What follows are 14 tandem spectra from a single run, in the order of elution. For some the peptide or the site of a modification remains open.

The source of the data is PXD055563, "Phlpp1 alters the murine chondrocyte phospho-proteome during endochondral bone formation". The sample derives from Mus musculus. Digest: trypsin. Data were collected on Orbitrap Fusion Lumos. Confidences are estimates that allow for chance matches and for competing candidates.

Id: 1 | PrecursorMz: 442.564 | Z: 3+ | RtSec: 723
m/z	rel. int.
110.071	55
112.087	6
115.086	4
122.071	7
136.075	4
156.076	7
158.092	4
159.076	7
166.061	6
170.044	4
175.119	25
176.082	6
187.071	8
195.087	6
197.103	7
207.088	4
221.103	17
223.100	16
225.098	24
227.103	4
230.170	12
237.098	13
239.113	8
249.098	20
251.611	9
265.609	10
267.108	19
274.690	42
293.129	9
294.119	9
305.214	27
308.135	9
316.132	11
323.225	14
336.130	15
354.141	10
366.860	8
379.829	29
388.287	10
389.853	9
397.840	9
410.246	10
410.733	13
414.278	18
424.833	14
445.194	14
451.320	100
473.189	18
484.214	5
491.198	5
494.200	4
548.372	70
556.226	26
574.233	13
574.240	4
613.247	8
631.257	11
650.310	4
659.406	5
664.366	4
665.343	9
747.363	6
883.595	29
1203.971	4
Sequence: EHSHTGEPK(+304.21)
How sure: firm, 99%
Next best: -
Modifications: a TMTpro tag on K9
Matched intensity: 53%
Organism: Mus musculus
Identified fragments: {"110.071": "imm. H", "159.076": "int TG", "187.071": "int GE", "197.103": "int HS-CO", "207.088": "int HS-H2O", "225.098": "int HS", "227.103": "int EP", "237.098": "b4-H2O(2+)", "239.113": "a2", "249.098": "b2-H2O", "267.108": "b2", "274.690": "y2(2+)", "305.214": "whole tag", "316.132": "b6-H2O(2+)", "336.130": "b3-H2O", "354.141": "b3", "451.320": "y1", "473.189": "b4-H2O", "491.198": "b4", "548.372": "y2", "574.240": "b5-H2O", "631.257": "b6-H2O", "659.406": "y3-H2O"}

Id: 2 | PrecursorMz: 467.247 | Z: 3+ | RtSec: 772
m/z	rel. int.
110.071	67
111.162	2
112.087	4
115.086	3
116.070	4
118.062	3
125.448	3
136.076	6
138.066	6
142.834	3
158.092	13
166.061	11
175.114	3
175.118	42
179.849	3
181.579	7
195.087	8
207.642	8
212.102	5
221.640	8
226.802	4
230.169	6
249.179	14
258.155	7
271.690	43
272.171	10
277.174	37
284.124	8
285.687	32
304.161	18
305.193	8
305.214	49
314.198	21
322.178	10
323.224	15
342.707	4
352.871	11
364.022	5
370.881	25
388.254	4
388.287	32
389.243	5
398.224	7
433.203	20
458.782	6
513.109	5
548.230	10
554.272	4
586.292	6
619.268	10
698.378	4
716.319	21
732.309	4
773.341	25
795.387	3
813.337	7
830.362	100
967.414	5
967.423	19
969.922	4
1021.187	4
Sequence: (+304.21)-KHGGPADEER
How sure: firm, 98%
Next best: -
Modifications: a TMTpro tag on the N-terminus
Matched intensity: 63%
Organism: Mus musculus
Identified fragments: {"110.071": "imm. H", "112.087": "imm. R-NH3", "158.092": "y1-NH3", "175.118": "y1", "195.087": "int HG", "212.102": "int GGP", "277.174": "b2-NH3(2+)", "284.124": "int PAD", "285.687": "b2(2+)", "304.161": "y2", "305.193": "b3-H2O(2+)", "305.214": "whole tag", "314.198": "b3(2+)", "342.707": "b4(2+)", "433.203": "y3", "548.230": "y4", "619.268": "y5", "716.319": "y6", "773.341": "y7", "813.337": "y8-NH3", "830.362": "y8", "967.423": "y9"}

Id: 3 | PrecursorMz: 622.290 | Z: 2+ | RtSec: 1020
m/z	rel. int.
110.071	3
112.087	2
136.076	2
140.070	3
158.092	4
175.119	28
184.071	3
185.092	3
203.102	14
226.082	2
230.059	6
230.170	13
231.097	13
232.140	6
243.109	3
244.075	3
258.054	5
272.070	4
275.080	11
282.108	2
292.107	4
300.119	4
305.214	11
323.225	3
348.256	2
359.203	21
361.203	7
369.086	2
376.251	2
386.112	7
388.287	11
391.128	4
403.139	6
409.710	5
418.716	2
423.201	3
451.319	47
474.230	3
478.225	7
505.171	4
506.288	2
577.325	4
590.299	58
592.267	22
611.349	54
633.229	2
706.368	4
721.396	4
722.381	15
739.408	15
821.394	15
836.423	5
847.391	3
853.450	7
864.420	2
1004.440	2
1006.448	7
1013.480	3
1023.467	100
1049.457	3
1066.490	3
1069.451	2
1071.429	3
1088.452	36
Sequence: TEC(+57.02)NQC(+57.02)K(+304.21)
How sure: firm, 98%
Next best: -
Modifications: carbamidomethylation on C3, carbamidomethylation on C6 and a TMTpro tag on K7
Matched intensity: 31%
Organism: Mus musculus
Identified fragments: {"203.102": "a2", "231.097": "b2", "305.214": "whole tag", "391.128": "b3", "403.139": "int C(+57.02)NQ", "418.716": "y4-NH3(2+)", "451.319": "y1", "505.171": "b4", "611.349": "y2", "633.229": "b5", "721.396": "y3-H2O", "722.381": "y3-NH3", "739.408": "y3", "836.423": "y4-NH3", "853.450": "y4", "1013.480": "y5"}

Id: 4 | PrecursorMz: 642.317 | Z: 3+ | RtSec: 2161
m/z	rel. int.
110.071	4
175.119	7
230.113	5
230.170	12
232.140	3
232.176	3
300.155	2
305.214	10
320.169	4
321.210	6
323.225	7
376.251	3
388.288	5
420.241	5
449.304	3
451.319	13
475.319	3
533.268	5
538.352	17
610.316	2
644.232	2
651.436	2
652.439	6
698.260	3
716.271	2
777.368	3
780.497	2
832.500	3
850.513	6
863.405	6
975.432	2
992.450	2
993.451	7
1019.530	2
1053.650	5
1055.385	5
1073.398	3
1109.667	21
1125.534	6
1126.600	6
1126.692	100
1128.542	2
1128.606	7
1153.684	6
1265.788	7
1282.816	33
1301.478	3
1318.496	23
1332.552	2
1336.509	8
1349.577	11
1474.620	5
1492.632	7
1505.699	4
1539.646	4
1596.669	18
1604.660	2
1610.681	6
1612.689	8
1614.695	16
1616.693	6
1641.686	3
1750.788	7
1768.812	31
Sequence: unassigned

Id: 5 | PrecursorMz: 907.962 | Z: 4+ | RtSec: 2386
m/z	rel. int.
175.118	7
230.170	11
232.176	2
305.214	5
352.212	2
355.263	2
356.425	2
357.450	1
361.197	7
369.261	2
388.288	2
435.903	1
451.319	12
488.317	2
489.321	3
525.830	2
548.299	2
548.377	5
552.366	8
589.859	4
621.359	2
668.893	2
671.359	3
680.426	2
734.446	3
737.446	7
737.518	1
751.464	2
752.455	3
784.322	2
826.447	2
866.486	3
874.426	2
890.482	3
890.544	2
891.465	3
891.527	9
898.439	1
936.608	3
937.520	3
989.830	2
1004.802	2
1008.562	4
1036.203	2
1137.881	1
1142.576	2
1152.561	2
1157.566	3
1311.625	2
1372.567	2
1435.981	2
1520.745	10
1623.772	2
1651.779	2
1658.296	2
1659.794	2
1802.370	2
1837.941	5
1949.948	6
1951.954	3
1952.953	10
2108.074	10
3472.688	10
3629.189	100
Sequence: (+304.21)-K(+304.21)AQGGQASEEGADRN(+0.98)GGPGEDAAEGQTK(+304.21)
How sure: good, 90%
Next best: -
Modifications: a TMTpro tag on the N-terminus, a TMTpro tag on K1, deamidation on N15 and a TMTpro tag on K28
Matched intensity: 24%
Organism: Mus musculus
Identified fragments: {"305.214": "whole tag", "369.261": "b1(2+)", "451.319": "y1", "488.317": "b4-H2O(2+)", "525.830": "b5(2+)", "552.366": "y2", "589.859": "b6(2+)", "668.893": "b8(2+)", "680.426": "y3", "737.446": "y4", "737.518": "b1", "826.447": "b11(2+)", "866.486": "y5", "874.426": "b21(3+)", "936.608": "b3", "937.520": "y6", "1008.562": "y7", "1520.745": "y13", "1837.941": "b13"}

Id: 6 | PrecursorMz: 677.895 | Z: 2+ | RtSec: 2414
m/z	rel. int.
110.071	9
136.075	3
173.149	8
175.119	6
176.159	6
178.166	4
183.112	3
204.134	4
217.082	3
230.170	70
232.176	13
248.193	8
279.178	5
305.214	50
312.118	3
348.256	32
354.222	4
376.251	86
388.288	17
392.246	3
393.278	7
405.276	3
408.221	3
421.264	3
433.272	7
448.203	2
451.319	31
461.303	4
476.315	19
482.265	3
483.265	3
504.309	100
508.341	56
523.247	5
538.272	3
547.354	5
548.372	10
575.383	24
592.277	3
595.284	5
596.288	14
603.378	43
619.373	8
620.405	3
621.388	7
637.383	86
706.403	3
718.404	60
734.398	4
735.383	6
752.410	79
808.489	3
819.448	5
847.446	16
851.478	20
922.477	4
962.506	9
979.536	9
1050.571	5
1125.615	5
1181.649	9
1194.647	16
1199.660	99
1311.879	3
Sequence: (+304.21)-AQVN(+0.98)EGK(+304.21)
How sure: firm, 99%
Next best: -
Modifications: a TMTpro tag on the N-terminus, deamidation on N4 and a TMTpro tag on K7
Matched intensity: 65%
Organism: Mus musculus
Identified fragments: {"305.214": "whole tag", "348.256": "a1", "376.251": "b1", "451.319": "y1", "476.315": "a2", "504.309": "b2", "508.341": "y2", "575.383": "a3", "603.378": "b3", "619.373": "y3-H2O", "637.383": "y3", "718.404": "b4", "734.398": "y4-H2O", "735.383": "y4-NH3", "752.410": "y4", "819.448": "a5", "847.446": "b5", "851.478": "y5", "962.506": "y6-NH3", "979.536": "y6"}

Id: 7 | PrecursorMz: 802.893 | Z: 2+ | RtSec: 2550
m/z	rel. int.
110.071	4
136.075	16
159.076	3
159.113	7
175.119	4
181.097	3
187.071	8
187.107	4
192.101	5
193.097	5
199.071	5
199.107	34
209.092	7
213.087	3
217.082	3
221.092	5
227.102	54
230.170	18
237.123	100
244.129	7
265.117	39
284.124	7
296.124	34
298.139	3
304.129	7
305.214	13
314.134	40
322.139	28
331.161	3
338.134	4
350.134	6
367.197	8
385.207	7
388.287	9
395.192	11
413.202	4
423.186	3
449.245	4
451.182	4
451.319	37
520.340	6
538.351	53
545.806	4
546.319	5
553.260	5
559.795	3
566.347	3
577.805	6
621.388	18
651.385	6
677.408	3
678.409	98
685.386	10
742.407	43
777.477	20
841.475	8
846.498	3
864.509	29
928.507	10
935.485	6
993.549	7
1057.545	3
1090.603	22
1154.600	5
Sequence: TYGEPESVGM(+15.99)SK(+304.21)
How sure: firm, 99%
Next best: -
Modifications: oxidation on M10 and a TMTpro tag on K12
Matched intensity: 73%
Organism: Mus musculus
Identified fragments: {"136.075": "imm. Y", "237.123": "a2", "244.129": "int SVG", "265.117": "b2", "284.124": "int GEP", "296.124": "int PES-H2O", "304.129": "b3-H2O", "305.214": "whole tag", "314.134": "int PES", "322.139": "b3", "350.134": "int YGE", "413.202": "int PESV", "423.186": "a4", "451.182": "b4", "451.319": "y1", "520.340": "y2-H2O", "538.351": "y2", "545.806": "y8-CH4SO(2+)", "577.805": "y8(2+)", "621.388": "y3-CH4SO", "678.409": "y4-CH4SO", "685.386": "y3", "742.407": "y4", "777.477": "y5-CH4SO", "841.475": "y5", "864.509": "y6-CH4SO", "928.507": "y6", "993.549": "y7-CH4SO", "1057.545": "y7", "1090.603": "y8-CH4SO", "1154.600": "y8"}

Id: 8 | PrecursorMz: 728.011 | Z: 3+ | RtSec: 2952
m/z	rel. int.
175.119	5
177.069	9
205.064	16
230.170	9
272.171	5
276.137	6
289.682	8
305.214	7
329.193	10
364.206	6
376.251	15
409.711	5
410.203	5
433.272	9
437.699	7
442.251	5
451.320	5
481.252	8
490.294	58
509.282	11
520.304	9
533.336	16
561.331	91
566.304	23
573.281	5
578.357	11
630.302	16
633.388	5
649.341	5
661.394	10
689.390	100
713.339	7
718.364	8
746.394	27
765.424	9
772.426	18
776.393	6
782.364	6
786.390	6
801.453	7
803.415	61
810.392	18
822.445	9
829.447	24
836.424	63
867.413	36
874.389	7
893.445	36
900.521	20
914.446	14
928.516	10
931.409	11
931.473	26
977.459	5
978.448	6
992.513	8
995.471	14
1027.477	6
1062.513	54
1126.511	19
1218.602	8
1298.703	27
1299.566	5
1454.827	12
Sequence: (+304.21)-AGGAQM(+15.99)GVMQGPM(+15.99)GPM(+15.99)GPR
How sure: tentative, 50%
Next best: (+304.21)-AGGAQM(+15.99)GVMQGPM(+15.99)GP(+15.99)MGPR - speculative, 10%; (+304.21)-AGGAQM(+15.99)GVMQGP(+15.99)MGPM(+15.99)GPR - speculative, 10%
The site of the modification is ambiguous.
Identified fragments, taking the likeliest candidate: {"175.119": "y1", "177.069": "int M(+15.99)G-CO", "205.064": "int M(+15.99)G", "272.171": "y2", "305.214": "whole tag", "329.193": "y3", "376.251": "b1", "433.272": "b2", "437.699": "y8(2+)", "490.294": "b3", "509.282": "y5-CH4SO", "533.336": "a4", "561.331": "b4", "566.304": "y6-CH4SO", "573.281": "y5", "630.302": "y6", "661.394": "a5", "689.390": "b5", "713.339": "y7-CH4SO", "772.426": "b6-CH4SO", "810.392": "y8-CH4SO", "829.447": "b7-CH4SO", "836.424": "b6", "867.413": "y9-CH4SO", "874.389": "y8", "893.445": "b7", "928.516": "b8-CH4SO", "931.409": "y9", "992.513": "b8", "995.471": "y10-CH4SO", "1126.511": "y11-CH4SO"}

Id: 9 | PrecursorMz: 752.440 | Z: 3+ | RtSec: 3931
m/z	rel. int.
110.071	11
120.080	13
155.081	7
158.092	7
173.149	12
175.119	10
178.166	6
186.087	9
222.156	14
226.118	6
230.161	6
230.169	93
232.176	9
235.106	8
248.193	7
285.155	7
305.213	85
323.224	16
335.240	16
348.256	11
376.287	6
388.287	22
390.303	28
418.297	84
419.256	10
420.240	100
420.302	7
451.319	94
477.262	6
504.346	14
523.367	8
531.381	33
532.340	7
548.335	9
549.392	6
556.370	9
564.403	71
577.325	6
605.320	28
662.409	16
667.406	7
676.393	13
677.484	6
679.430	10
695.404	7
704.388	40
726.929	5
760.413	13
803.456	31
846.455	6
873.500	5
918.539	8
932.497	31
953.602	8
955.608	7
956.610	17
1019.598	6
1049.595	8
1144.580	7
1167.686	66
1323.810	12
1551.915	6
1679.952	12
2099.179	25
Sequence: (+304.21)-N(+0.98)GQVVEPDK(+304.21)DLK(+304.21)
How sure: firm, 99%
Next best: -
Modifications: a TMTpro tag on the N-terminus, deamidation on N1, a TMTpro tag on K9 and a TMTpro tag on K12
Matched intensity: 48%
Organism: Mus musculus
Identified fragments: {"285.155": "int GQV", "305.213": "whole tag", "420.240": "b1", "451.319": "y1", "477.262": "b2", "556.370": "y4(2+)", "564.403": "y2", "577.325": "a3", "605.320": "b3", "662.409": "y6(2+)", "676.393": "a4", "679.430": "y3", "704.388": "b4", "726.929": "y7(2+)", "760.413": "int PDK(+304.21)D", "803.456": "b5", "846.455": "b10(2+)", "873.500": "int PDK(+304.21)DL", "918.539": "y11(2+)", "932.497": "b6", "1144.580": "b8", "1323.810": "y6", "1551.915": "y8"}

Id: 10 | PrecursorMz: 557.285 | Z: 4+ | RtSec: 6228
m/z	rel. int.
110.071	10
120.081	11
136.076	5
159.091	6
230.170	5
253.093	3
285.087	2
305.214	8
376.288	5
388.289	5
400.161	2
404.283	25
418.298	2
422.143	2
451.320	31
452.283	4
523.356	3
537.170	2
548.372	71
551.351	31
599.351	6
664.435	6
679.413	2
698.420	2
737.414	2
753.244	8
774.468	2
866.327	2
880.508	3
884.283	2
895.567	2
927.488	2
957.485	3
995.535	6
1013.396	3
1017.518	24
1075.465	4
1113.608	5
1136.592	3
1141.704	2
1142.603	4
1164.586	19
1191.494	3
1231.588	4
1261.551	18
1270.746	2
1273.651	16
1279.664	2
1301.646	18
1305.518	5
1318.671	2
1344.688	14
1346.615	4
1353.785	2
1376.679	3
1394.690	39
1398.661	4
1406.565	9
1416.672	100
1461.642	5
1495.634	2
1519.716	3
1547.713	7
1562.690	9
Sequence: (+304.21)-VFITDDFHDMMPK(+304.21), carrying a sodium ion in place of a proton (+21.982 Da) at an undetermined site
How sure: good, 90%
Next best: -
Organism: Mus musculus
Identified fragments: {"110.071": "imm. H", "120.081": "imm. F", "305.214": "whole tag", "376.288": "a1", "400.161": "int DFH", "404.283": "b1", "422.143": "int FHD(+21.98)", "451.320": "y1", "523.356": "a2", "537.170": "int DFHD(+21.98)", "548.372": "y2", "551.351": "b2", "664.435": "b3", "679.413": "y3", "880.508": "b5", "995.535": "b6", "1142.603": "b7", "1231.588": "y7", "1279.664": "b8", "1346.615": "y8", "1398.661": "b9-H2O", "1416.672": "b9", "1461.642": "y9", "1519.716": "a10", "1547.713": "b10", "1562.690": "y10"}

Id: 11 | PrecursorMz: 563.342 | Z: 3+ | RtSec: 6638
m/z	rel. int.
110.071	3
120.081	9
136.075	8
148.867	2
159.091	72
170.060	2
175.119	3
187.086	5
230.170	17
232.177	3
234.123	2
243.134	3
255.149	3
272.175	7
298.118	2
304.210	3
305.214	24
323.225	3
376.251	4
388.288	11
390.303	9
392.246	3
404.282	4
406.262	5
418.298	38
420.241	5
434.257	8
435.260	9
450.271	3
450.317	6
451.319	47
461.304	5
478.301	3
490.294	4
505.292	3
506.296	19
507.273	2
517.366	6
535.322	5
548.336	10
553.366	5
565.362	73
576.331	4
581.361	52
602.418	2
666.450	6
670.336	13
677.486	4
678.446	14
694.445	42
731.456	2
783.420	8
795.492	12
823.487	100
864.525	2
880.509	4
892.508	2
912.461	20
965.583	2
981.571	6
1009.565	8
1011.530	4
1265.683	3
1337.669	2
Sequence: (+304.21)-LYLEWINK(+304.21) as its M+1 isotope
How sure: firm, 99%
Next best: -
Modifications: a TMTpro tag on the N-terminus and a TMTpro tag on K8
Matched intensity: 69%
Organism: Mus musculus
Identified fragments: {"136.075": "imm. Y", "159.091": "imm. W", "243.134": "int LE", "305.214": "whole tag", "390.303": "a1", "418.298": "b1", "451.319": "y1", "548.336": "y2-NH3", "553.366": "a2", "565.362": "y2", "581.361": "b2", "666.450": "a3", "678.446": "y3", "694.445": "b3", "795.492": "a4", "823.487": "b4", "864.525": "y4", "981.571": "a5", "1009.565": "b5"}

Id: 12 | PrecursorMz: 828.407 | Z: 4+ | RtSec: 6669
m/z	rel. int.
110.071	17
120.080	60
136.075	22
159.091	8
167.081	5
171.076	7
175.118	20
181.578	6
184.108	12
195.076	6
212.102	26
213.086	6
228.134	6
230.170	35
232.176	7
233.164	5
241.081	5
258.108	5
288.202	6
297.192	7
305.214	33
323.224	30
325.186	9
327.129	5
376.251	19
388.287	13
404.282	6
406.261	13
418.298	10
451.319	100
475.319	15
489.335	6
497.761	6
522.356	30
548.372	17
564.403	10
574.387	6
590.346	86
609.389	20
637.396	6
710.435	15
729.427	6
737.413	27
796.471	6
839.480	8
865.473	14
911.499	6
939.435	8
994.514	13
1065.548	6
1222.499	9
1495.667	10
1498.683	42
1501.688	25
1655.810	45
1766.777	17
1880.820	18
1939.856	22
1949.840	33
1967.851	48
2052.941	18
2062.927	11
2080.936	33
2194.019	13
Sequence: (+304.21)-AVDFQEAQSYADDNSLLFMETSAK(+304.21) + a sodium ion in place of a proton (+21.982 Da) (site open)
How sure: good, 90%
Next best: -
Organism: Mus musculus
Identified fragments: {"120.080": "imm. F", "136.075": "imm. Y", "258.108": "int QE", "305.214": "whole tag", "376.251": "b1", "451.319": "y1", "475.319": "b2", "522.356": "y2", "590.346": "b3", "609.389": "y3", "710.435": "y4", "737.413": "b4", "839.480": "y5", "865.473": "b5", "994.514": "b6", "1065.548": "b7", "1655.810": "p(2+)", "1766.777": "b13", "1880.820": "b14", "1939.856": "a15", "1949.840": "b15-H2O", "1967.851": "b15", "2052.941": "a16", "2062.927": "b16-H2O", "2080.936": "b16", "2194.019": "b17"}

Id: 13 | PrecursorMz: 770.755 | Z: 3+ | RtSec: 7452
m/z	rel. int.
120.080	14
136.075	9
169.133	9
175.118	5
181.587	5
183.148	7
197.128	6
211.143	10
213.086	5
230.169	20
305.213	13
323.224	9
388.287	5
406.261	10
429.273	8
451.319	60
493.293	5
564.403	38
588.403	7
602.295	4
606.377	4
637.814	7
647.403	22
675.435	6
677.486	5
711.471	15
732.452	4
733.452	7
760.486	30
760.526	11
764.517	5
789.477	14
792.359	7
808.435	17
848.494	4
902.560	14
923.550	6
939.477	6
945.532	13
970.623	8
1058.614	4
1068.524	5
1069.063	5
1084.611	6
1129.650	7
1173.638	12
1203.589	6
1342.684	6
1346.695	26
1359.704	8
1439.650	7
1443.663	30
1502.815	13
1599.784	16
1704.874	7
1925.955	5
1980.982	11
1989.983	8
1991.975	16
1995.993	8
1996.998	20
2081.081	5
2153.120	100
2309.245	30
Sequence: not identified

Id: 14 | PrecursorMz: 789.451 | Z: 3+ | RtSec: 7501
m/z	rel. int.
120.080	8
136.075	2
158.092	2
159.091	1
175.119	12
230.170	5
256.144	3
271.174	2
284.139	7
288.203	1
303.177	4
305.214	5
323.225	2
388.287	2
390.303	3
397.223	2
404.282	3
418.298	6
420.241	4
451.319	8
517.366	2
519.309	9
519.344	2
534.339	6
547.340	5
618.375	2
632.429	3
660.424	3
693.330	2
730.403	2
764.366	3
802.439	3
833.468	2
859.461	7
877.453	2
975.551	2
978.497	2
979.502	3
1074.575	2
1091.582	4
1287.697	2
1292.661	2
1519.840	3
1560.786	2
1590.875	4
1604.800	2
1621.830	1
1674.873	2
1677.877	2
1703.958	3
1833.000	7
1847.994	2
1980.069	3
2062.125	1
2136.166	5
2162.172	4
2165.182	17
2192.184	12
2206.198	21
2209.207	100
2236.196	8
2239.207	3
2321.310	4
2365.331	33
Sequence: unassigned